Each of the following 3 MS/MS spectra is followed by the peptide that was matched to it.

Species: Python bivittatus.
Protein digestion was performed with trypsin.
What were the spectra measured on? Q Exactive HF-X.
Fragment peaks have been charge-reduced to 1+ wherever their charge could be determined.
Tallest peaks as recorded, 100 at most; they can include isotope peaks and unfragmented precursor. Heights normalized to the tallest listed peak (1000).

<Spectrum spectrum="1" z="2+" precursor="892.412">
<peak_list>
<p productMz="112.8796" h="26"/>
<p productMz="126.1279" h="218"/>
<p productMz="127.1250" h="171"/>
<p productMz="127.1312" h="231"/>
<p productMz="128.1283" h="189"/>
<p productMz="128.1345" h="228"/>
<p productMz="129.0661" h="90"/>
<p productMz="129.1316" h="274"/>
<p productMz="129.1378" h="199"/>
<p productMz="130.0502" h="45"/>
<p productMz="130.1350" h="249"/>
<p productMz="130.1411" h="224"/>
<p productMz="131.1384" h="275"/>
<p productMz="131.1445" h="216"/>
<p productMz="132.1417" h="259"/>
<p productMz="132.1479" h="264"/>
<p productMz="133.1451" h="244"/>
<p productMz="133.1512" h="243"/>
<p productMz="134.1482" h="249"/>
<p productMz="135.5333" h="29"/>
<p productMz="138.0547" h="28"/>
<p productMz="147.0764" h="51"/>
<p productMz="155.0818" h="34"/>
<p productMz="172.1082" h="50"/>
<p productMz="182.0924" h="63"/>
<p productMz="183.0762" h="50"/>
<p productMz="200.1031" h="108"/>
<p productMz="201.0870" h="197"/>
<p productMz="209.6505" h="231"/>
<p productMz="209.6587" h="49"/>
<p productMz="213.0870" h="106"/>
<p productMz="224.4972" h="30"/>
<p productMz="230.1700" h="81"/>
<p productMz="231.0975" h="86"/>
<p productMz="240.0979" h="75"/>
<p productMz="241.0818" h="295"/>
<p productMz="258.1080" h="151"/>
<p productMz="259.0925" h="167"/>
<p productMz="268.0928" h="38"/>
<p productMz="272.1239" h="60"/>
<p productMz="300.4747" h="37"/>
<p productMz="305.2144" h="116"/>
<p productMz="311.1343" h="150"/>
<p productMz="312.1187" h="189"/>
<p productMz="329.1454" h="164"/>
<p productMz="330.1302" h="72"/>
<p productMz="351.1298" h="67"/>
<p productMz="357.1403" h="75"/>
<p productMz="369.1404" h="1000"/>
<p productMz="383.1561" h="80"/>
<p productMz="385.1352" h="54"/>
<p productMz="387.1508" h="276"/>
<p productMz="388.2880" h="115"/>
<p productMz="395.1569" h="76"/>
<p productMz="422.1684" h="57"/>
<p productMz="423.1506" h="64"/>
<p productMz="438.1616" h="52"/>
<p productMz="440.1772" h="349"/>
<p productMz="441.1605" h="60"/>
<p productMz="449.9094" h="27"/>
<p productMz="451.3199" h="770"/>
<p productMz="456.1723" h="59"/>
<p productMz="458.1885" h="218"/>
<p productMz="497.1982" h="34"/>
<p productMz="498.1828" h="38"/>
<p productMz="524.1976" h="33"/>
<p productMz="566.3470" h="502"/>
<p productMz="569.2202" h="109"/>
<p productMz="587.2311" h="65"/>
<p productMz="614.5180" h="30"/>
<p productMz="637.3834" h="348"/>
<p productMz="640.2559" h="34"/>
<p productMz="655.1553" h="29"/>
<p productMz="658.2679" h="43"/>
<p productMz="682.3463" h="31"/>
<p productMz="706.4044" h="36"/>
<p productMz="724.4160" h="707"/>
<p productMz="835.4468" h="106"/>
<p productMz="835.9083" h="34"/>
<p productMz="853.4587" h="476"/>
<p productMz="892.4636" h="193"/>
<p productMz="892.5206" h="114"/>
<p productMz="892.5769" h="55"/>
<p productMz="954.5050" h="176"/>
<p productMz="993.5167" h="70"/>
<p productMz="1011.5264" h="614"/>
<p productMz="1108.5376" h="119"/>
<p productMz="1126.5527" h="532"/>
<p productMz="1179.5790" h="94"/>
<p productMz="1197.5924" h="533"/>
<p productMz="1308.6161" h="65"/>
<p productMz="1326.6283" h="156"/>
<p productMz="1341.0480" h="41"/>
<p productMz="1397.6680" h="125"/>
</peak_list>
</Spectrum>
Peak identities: y1 451.3199, y2 566.3470, y3 637.3834, y4 724.4160, y5 853.4587, y6 954.5050, y7 1011.5264, y8 1126.5527, y9 1197.5924, y10 1326.6283, y11 1397.6680, b2 259.0925, b3 387.1508, b4 458.1885, b5 587.2311, b6 658.2679, y4-H2O 706.4044, y5-H2O 835.4468, y7-H2O 993.5167, y8-H2O 1108.5376, y9-H2O 1179.5790, y10-H2O 1308.6161, b2-H2O 241.0818, b3-H2O 369.1404, b4-H2O 440.1772, b4-NH3 441.1605, b5-H2O 569.2202, b6-H2O 640.2559, a2 231.0975, QA-CO internal 172.1082, AE-H2O internal 183.0762, QA internal 200.1031, AE internal 201.0870, EQ-H2O internal 240.0979, EQ internal 258.1080, AEA internal 272.1239, EQA-H2O internal 311.1343, EQA internal 329.1454, whole tag 305.2144, reporter 126.1279, reporter 127.1250, reporter 127.1312, reporter 128.1283, reporter 128.1345, reporter 129.1316, reporter 129.1378, reporter 130.1350, reporter 130.1411, reporter 131.1384, reporter 131.1445, reporter 132.1417, reporter 132.1479, reporter 133.1451, reporter 133.1512, reporter 134.1482
Proposed sequence: EEQAEADGTESADK(tmtpro) [secure, 99%]
Monoisotopic mass: 1782.8080 Da; Intensity explained: 84%; Backbone bonds with an ion: 12 of 13; Protein match: Myosin heavy chain, cardiac muscle isoform isoform X3 (LOC103050634, A0A9F2QWV4)

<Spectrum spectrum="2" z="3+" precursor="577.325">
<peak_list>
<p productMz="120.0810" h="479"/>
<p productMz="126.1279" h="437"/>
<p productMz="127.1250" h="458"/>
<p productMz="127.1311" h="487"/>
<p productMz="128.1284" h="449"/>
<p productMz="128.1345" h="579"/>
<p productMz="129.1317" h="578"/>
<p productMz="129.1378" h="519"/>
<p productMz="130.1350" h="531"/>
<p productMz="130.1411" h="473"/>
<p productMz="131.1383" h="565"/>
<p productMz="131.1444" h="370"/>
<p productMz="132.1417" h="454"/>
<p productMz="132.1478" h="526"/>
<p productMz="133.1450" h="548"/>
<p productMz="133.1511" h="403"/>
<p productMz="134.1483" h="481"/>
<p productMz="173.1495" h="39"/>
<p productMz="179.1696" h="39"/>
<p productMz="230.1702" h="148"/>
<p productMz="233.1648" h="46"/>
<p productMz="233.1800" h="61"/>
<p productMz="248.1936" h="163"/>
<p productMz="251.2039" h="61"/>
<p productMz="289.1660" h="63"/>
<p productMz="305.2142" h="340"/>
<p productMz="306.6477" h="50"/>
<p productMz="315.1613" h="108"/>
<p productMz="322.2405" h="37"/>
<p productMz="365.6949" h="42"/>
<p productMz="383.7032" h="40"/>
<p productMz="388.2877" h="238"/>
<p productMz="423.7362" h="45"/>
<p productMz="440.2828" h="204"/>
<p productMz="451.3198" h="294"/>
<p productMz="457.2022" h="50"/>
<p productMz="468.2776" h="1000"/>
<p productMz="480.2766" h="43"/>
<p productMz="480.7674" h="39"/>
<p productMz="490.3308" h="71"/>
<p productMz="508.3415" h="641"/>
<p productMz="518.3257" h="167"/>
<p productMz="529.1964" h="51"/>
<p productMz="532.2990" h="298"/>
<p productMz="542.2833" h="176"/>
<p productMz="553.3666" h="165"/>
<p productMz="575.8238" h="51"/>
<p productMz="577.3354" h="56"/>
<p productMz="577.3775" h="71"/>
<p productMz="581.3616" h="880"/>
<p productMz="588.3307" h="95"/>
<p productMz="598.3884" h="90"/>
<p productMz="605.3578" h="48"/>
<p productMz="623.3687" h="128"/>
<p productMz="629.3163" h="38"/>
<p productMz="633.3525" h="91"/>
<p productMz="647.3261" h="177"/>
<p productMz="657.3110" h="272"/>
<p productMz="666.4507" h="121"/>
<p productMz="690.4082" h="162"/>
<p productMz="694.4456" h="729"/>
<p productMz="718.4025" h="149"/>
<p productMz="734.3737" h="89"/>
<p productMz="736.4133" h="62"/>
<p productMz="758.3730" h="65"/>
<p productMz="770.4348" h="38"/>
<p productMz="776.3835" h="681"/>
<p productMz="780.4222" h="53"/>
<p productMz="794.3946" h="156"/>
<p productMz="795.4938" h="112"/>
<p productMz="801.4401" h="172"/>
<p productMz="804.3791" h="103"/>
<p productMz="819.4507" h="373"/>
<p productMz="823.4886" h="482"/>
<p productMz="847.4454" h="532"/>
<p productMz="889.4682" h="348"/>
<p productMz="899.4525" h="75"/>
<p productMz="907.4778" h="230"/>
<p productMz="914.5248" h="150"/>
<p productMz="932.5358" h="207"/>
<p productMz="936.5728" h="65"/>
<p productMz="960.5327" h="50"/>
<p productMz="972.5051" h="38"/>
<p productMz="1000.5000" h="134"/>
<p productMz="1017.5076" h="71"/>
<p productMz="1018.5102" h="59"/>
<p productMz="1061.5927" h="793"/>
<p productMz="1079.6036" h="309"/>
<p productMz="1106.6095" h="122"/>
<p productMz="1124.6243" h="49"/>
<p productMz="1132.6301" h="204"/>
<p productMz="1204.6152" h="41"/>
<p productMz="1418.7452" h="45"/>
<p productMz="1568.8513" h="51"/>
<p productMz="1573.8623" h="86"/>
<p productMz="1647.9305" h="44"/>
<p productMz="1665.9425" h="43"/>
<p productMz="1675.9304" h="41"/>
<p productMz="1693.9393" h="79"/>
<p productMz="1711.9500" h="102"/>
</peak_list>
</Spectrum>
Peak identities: y1 451.3198, y2 508.3415, y3 647.3261, y4 794.3946, y5 907.4778, b1 468.2776, b2 581.3616, b3 694.4456, b4 823.4886, b5 936.5728, y2-H2O 490.3308, y3-H2O 629.3163, y3-H2O++ 315.1613, y4-H2O 776.3835, y5-H2O 889.4682, b7-H2O 1204.6152, a1 440.2828, a2 553.3666, a3 666.4507, a4 795.4938, imm F 120.0810, whole tag 305.2142, reporter 126.1279, reporter 127.1250, reporter 127.1311, reporter 128.1284, reporter 128.1345, reporter 129.1317, reporter 129.1378, reporter 130.1350, reporter 130.1411, reporter 131.1383, reporter 131.1444, reporter 132.1417, reporter 132.1478, reporter 133.1450, reporter 133.1511, reporter 134.1483
Proposed sequence: (tmtpro)-YILELFDGK(tmtpro) and an aluminium ion in place of three protons (+23.958 Da), position not fixed by the fragments [probable, 90%]
Protein match: Myomesin-1 (LOC103059929, A0A9F2WCQ1)

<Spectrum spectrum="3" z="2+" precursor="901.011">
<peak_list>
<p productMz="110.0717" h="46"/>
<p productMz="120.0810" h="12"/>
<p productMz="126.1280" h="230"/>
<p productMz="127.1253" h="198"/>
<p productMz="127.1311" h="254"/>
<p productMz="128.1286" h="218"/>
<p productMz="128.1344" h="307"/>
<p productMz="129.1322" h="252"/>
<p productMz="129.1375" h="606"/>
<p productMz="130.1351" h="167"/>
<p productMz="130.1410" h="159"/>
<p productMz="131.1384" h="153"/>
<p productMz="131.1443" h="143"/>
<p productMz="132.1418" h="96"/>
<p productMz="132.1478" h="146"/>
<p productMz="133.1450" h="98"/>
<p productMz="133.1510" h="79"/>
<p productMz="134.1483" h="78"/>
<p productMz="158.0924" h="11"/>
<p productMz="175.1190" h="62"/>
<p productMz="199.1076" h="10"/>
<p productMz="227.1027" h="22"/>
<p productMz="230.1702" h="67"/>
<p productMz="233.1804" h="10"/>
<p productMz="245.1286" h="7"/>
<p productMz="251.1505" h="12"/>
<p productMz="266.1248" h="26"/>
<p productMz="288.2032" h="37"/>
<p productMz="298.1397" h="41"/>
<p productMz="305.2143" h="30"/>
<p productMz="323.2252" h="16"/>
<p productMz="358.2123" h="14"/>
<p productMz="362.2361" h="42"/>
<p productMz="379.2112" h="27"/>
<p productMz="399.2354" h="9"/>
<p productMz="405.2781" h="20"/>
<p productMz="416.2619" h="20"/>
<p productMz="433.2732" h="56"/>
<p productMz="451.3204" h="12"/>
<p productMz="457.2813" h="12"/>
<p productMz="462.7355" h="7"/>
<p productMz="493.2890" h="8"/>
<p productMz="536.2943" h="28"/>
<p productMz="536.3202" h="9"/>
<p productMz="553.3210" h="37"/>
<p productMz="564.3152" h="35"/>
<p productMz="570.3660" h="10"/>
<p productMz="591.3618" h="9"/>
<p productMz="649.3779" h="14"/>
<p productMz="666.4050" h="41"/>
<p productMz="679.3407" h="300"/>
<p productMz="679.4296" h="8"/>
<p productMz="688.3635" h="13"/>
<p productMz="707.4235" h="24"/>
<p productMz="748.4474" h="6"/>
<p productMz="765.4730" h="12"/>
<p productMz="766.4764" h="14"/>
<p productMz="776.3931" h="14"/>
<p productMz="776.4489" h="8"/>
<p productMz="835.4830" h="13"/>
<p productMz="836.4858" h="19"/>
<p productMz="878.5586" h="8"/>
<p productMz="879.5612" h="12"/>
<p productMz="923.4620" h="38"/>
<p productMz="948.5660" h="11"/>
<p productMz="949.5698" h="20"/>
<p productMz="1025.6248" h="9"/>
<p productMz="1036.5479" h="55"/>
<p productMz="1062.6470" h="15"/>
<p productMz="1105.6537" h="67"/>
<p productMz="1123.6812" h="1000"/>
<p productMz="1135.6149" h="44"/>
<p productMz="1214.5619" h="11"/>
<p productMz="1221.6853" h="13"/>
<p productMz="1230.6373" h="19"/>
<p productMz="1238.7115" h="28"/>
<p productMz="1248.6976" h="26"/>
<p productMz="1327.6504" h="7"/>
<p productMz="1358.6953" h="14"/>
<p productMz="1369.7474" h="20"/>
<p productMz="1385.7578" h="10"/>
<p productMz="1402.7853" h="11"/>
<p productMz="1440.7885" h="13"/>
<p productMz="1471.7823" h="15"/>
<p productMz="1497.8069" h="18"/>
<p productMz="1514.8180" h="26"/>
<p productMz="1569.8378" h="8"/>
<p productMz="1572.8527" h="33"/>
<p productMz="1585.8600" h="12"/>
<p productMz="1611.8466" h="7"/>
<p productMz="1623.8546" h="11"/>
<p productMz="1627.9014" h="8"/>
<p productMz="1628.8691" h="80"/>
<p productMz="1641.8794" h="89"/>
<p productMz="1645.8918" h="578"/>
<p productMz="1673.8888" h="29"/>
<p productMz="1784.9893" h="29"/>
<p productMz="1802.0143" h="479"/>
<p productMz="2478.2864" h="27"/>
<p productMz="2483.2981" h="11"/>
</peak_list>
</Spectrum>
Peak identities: y1 175.1190, y2 288.2032, y3 416.2619, y4 553.3210, y5 666.4050, y6 765.4730, y7 878.5586, y8 1025.6248, b1 362.2361, b2 433.2732, b3 564.3152, b4 679.3407, b5 776.3931, b6 923.4620, b7 1036.5479, b8 1135.6149, b9 1248.6976, b10 1385.7578, y1-NH3 158.0924, y3-NH3 399.2354, y4-NH3 536.2943, y5-NH3 649.3779, y6-NH3 748.4474, y9-NH3 1105.6537, a2 405.2781, a3 536.3202, PFL internal 358.2123, LHQ internal 379.2112, PFLV internal 457.2813, PFLVL internal 570.3660, PFLVLH internal 707.4235, imm H 110.0717, imm F 120.0810, whole tag 305.2143, reporter 126.1280, reporter 127.1253, reporter 127.1311, reporter 128.1286, reporter 128.1344, reporter 129.1322, reporter 129.1375, reporter 130.1351, reporter 130.1410, reporter 131.1384, reporter 131.1443, reporter 132.1418, reporter 132.1478, reporter 133.1450, reporter 133.1510, reporter 134.1483
Proposed sequence: (tmtpro)-GAMDPFLVLHQLR [secure, 99%]
Monoisotopic mass: 1800.0041 Da; Intensity explained: 60%; Backbone bonds with an ion: 12 of 12